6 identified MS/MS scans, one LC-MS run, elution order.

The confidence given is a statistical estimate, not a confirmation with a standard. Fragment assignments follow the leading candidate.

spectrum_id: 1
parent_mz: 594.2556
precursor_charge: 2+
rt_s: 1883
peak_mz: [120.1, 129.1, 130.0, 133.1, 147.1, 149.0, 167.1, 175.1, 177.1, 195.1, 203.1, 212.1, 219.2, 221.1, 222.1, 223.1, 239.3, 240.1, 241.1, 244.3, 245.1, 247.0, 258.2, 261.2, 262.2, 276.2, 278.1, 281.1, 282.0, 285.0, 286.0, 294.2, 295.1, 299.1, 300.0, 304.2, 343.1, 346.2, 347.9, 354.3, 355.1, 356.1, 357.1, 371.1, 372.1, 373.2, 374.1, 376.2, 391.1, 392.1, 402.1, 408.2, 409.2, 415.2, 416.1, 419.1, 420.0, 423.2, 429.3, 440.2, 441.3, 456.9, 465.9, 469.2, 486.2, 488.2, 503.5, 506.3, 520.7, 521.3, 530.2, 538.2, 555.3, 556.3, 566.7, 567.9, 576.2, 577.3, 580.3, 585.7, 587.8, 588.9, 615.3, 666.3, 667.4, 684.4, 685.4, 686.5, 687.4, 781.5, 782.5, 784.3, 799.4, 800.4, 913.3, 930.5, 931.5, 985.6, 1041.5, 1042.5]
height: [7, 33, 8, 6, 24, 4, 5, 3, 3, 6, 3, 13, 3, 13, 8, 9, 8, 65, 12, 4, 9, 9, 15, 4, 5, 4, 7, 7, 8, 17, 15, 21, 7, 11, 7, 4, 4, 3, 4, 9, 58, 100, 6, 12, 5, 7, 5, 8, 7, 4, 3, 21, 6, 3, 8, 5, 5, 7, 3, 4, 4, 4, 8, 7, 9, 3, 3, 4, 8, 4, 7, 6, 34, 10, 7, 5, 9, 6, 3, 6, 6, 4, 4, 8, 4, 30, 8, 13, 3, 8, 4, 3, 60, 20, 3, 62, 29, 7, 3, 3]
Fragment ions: 120.1 imm F; 129.1 y1-H2O; 147.1 y1; 240.1 b2-H2O; 258.2 b2; 276.2 y2-H2O; 294.2 y2; 371.1 b3-H2O; 408.2 y3; 409.2 y3 iso1; 465.9 y7++; 486.2 b4-H2O; 555.3 y4; 556.3 y4 iso1; 615.3 b5-H2O; 666.3 y5-H2O; 684.4 y5; 685.4 y5 iso1; 781.5 y6-H2O; 782.5 y6-H2O iso1; 799.4 y6; 800.4 y6 iso1; 930.5 y7; 931.5 y7 iso1
Putative IDs:
#1 EQMDEFNFK	99%

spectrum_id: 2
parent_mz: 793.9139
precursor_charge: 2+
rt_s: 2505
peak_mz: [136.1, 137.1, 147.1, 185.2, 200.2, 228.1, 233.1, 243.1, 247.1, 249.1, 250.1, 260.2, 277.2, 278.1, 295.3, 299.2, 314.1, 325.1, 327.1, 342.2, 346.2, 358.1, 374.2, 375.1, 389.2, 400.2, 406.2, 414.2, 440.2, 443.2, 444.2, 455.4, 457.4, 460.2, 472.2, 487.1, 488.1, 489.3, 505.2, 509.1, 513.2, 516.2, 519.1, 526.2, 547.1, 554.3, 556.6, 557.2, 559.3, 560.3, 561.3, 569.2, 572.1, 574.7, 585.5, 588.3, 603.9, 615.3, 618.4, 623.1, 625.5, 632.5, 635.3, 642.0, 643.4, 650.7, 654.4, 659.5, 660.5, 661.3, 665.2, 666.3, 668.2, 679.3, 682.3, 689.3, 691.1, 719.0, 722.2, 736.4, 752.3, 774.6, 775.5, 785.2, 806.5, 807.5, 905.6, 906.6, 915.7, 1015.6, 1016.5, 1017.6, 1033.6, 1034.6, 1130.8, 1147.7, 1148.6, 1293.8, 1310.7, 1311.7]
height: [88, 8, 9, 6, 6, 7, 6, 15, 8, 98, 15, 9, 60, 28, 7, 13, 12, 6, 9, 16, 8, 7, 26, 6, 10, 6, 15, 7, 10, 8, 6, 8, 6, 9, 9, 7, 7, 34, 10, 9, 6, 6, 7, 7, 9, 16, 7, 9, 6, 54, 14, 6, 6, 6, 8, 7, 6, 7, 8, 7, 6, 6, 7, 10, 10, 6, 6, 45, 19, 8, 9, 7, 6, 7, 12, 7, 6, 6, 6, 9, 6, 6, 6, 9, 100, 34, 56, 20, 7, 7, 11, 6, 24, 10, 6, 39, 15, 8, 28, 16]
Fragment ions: 136.1 imm Y; 147.1 y1; 243.1 y2-NH3; 249.1 a2; 260.2 y2; 277.2 b2; 374.2 y3; 375.1 y3 iso1; 440.2 b3; 472.2 y4-NH3; 489.3 y4; 554.3 b4; 560.3 y5; 561.3 y5 iso1; 654.4 a5; 659.5 y6; 660.5 y6 iso1; 665.2 b5-NH3; 682.3 b5; 785.2 precursor-H2O++; 806.5 y7; 807.5 y7 iso1; 905.6 y8; 906.6 y8 iso1; 1015.6 y9-H2O; 1016.5 y9-NH3; 1017.6 y9-NH3 iso1; 1033.6 y9; 1034.6 y9 iso1; 1147.7 y10; 1148.6 y10 iso1; 1310.7 y11; 1311.7 y11 iso1
Putative IDs:
#1 LYYNQVFVADNIK	99%

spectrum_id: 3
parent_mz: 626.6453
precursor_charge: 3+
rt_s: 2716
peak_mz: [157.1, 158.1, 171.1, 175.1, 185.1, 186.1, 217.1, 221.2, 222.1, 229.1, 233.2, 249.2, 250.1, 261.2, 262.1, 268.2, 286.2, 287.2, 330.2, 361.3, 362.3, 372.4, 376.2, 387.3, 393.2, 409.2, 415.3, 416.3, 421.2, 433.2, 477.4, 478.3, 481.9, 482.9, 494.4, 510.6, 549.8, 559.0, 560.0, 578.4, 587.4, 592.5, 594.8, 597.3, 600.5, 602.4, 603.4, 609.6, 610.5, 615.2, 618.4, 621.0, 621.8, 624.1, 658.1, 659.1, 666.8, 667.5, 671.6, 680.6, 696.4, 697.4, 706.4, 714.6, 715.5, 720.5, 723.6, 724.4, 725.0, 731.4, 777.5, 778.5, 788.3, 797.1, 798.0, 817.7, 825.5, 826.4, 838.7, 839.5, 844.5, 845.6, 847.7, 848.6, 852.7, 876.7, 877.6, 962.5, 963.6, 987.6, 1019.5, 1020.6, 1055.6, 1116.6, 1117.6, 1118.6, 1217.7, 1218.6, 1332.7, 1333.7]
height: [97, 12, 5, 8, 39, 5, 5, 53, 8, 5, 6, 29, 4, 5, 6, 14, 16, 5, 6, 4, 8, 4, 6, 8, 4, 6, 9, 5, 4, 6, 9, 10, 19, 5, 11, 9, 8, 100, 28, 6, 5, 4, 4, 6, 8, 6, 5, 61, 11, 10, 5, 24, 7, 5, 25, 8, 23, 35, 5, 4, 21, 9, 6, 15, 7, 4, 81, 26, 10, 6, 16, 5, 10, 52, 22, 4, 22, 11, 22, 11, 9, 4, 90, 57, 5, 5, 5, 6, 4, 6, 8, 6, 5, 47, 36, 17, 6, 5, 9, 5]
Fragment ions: 157.1 a2 or y1-H2O; 175.1 y1; 185.1 b2; 268.2 b3-H2O; 286.2 b3; 415.3 b4-H2O; 433.2 b4; 478.3 y4; 481.9 y8++; 510.6 y9++; 559.0 y10++; 609.6 y11++; 621.0 precursor-H2O+++; 658.1 y12-H2O++; 666.8 y12++; 696.4 y6; 697.4 y6 iso1; 714.6 y13-H2O++; 723.6 y13++; 797.1 y14++; 825.5 y7; 826.4 y7 iso1; 838.7 y15-H2O++; 847.7 y15++; 852.7 b16++; 962.5 y8; 963.6 y8 iso1; 1019.5 y9; 1020.6 y9 iso1; 1116.6 y10; 1117.6 y10 iso1; 1217.7 y11; 1218.6 y11 iso1; 1332.7 y12; 1333.7 y12 iso1
Putative IDs:
#1 AITFLDTPGHEAFTAMR	99%

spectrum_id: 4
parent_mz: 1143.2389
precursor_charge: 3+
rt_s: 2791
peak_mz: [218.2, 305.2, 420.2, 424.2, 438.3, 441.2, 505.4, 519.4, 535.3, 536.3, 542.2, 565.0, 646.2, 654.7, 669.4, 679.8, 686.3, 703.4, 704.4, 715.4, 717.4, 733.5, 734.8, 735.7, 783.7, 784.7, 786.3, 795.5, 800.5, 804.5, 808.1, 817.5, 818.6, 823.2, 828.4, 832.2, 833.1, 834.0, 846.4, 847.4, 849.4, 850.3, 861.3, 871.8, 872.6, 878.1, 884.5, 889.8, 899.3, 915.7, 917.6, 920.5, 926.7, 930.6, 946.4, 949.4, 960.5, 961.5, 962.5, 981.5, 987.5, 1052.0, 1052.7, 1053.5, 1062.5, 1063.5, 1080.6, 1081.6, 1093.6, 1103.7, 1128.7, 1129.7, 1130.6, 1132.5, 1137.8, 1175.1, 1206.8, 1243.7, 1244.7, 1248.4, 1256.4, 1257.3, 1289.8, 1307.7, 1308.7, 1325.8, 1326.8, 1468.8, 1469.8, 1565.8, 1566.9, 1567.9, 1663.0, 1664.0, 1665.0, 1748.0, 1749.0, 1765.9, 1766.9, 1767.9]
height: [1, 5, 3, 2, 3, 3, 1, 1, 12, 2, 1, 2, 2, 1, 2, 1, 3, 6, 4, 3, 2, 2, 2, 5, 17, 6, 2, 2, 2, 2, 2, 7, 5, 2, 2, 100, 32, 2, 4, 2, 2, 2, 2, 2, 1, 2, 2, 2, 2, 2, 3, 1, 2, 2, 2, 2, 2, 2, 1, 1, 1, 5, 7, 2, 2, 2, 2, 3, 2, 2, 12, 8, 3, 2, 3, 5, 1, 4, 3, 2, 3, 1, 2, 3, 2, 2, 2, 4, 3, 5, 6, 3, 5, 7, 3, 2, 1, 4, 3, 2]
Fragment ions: 305.2 y3; 565.0 y11++; 703.4 y7; 715.4 b8-H2O; 733.5 b8; 783.7 y15++; 800.5 y8-NH3; 817.5 y8; 832.2 y16++; 1128.7 y11; 1129.7 y11 iso1; 1243.7 y12; 1244.7 y12 iso1; 1256.4 y25++; 1307.7 b14-H2O; 1308.7 b14-H2O iso1; 1468.8 y14; 1469.8 y14 iso1; 1565.8 y15; 1663.0 y16; 1765.9 b19; 1766.9 b19 iso1
Putative IDs:
#1 ISAFVGGTLAYGSTPDGGNPPPQDPTINPTSISAK	99%

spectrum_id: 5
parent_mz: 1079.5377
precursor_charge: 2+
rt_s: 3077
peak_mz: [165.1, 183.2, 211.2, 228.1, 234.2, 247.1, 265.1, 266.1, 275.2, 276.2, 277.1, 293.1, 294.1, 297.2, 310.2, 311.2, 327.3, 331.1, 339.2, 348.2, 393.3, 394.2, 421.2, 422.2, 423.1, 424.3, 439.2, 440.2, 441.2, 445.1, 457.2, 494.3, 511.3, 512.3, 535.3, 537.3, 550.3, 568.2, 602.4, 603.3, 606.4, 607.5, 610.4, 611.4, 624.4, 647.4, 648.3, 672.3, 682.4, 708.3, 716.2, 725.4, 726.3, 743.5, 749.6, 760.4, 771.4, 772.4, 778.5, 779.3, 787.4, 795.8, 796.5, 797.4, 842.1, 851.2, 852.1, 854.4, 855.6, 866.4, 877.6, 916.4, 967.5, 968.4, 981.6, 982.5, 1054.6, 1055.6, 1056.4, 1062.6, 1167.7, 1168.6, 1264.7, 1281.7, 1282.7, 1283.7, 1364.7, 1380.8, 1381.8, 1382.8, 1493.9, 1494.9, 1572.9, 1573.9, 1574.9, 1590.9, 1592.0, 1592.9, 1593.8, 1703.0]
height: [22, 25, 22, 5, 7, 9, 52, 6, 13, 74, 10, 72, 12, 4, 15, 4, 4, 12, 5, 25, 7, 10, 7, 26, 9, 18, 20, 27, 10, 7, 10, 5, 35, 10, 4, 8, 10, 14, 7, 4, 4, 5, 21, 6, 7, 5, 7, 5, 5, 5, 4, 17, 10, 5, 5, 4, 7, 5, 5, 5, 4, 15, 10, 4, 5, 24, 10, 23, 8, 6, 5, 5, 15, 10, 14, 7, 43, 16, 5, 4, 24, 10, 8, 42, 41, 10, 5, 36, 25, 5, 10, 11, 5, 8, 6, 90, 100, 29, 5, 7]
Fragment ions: 234.2 y2; 265.1 a2; 275.2 b2-H2O; 293.1 b2; 331.1 y3-NH3; 348.2 y3; 422.2 b3-H2O; 423.1 b3-H2O iso1; 440.2 b3; 441.2 b3 iso1; 494.3 y4-NH3; 511.3 y4; 512.3 y4 iso1; 550.3 b4-H2O; 568.2 b4; 610.4 y5; 611.4 y5 iso1; 647.4 b5-H2O; 648.3 b5-NH3; 708.3 y6-NH3; 725.4 y6; 726.3 y6 iso1; 760.4 b6-H2O; 778.5 b6; 851.2 y15-H2O++; 854.4 y7; 855.6 y7 iso1; 967.5 y8; 968.4 y8 iso1; 1054.6 y9; 1055.6 y9 iso1; 1167.7 y10; 1168.6 y10 iso1; 1264.7 y11-NH3; 1281.7 y11; 1282.7 y11 iso1; 1380.8 y12; 1381.8 y12 iso1; 1493.9 y13; 1494.9 y13 iso1; 1572.9 y14-H2O; 1573.9 y14-NH3; 1574.9 y14-NH3 iso1; 1590.9 y14; 1592.0 y14 iso1
Putative IDs:
#1 EYFQPIVNLSLEDVYNSK	99%

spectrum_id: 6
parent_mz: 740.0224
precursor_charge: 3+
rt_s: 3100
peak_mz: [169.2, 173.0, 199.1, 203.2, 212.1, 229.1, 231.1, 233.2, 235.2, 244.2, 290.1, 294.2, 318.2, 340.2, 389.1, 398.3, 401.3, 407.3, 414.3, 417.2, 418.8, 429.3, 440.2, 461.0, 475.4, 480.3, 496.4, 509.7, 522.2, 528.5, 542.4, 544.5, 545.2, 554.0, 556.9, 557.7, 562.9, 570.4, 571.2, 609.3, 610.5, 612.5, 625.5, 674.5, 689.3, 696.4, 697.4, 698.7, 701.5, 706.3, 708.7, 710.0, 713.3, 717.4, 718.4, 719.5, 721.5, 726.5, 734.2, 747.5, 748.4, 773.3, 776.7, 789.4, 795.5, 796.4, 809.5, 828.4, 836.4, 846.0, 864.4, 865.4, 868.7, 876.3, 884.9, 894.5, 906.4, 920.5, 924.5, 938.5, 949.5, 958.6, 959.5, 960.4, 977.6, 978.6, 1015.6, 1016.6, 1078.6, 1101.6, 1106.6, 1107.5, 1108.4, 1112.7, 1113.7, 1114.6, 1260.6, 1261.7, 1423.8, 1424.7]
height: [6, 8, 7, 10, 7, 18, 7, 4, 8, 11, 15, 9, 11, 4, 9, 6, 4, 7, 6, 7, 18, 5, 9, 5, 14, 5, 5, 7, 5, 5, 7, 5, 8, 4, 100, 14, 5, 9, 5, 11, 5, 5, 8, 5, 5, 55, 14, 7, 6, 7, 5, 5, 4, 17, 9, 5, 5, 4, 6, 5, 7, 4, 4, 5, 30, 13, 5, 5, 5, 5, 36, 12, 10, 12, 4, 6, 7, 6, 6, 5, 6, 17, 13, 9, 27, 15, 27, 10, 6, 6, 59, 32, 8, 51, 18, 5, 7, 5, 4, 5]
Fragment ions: 203.2 a2; 231.1 b2; 294.2 y2; 398.3 y7++; 407.3 y3; 554.0 b9++; 556.9 y10++; 570.4 b5; 571.2 b5 iso1; 609.3 y5; 610.5 y5 iso1; 696.4 y6; 697.4 y6 iso1; 717.4 b6; 718.4 b6 iso1; 795.5 y7; 796.4 y7 iso1; 836.4 a7; 864.4 b7; 865.4 b7 iso1; 958.6 y8; 977.6 b8; 978.6 b8 iso1; 1015.6 y9; 1016.6 y9 iso1; 1106.6 b9; 1107.5 b9 iso1; 1112.7 y10; 1113.7 y10 iso1; 1260.6 b11; 1261.7 b11 iso1; 1423.8 b12
Putative IDs:
#1 TEAMHFFIEPGYVSSDIFK	99%

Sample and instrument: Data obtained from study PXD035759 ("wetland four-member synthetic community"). Cell pellets lysed in SDS/DTT buffer at 60 °C, TCA/acetone precipitation, filter-aided sample preparation with Trypsin/LysC digestion; 2D-LC-MS/MS, label-free, on an Orbitrap instrument. Conditions of this sample: organism: Ruminiclostridium cellulolyticum + Desulfovibrio vulgaris + Methanospirillum hungatei + Methanosaeta concilii; strain: H10 + Hildenborough + JF-1 + GP6; material: cells (quad-culture cell pellet); medium: modified VM medium with 10 g/L cellulose. Proteins were proteolysed with trypsin. The spectra come from LTQ Orbitrap Elite, and fragmentation was by HCD. Expect fragment mass errors of up to 0.5 m/z.